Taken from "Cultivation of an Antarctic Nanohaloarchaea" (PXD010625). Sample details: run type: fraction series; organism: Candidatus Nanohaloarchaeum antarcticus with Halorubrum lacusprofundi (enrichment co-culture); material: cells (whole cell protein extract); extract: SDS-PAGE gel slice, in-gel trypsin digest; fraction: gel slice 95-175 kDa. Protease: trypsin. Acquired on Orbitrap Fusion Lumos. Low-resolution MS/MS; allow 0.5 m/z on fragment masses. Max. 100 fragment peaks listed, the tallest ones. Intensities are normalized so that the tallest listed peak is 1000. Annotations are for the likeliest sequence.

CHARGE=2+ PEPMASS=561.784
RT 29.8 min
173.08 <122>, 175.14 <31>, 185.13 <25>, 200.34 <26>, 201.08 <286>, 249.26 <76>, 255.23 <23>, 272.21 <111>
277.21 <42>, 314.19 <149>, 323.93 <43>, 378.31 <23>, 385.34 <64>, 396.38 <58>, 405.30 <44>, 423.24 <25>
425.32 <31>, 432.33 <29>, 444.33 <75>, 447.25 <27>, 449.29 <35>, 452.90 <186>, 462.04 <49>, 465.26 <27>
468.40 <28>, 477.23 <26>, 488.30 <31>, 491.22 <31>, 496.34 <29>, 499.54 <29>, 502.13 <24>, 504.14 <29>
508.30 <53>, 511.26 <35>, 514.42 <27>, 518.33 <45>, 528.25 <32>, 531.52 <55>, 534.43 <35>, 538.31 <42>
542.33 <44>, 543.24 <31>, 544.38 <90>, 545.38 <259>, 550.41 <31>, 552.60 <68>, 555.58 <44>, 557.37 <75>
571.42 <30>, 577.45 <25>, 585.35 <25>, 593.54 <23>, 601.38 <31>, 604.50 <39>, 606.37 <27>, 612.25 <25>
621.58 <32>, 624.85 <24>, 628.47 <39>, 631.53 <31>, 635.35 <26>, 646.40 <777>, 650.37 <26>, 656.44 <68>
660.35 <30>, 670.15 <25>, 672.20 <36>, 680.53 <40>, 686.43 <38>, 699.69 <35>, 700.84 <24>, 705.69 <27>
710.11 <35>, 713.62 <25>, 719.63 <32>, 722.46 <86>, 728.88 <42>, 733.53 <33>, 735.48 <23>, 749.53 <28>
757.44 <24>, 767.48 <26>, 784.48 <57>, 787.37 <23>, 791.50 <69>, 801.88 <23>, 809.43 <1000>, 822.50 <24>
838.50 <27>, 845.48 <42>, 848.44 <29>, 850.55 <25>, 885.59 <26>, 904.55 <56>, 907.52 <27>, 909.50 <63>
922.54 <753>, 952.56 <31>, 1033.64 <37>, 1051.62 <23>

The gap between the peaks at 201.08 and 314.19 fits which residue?
The residue mass of leucine or isoleucine (L/I) is 113.08, which matches the gap of 113.11.

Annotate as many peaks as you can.
175.14 -> y1 +R | 272.21 -> y2 +P | 385.34 -> y3 +I | 545.38 -> y4 +C(+57.02) | 646.40 -> y5 +T | 809.43 -> y6 +Y | 922.54 -> y7 +L | 1051.62 -> y8 +E | 201.08 -> b2 +AE | 314.19 -> b3 +L | 477.23 -> b4 +Y | 255.23 -> y2-NH3 | 904.55 -> y7-H2O | 452.90 -> y7-H2O++ | 173.08 -> a2

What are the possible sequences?
AELYTC(+57.02)IPR
ID confidence: 99%

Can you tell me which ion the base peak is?
At m/z 809.43: y6, corresponding to the last 6 residues (YTCIPR), charge 1+.

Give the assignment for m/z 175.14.
Ion y1 is the peak at m/z 175.14: the last residue (R), charge 1+.

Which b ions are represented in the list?
b2, b3 and b4.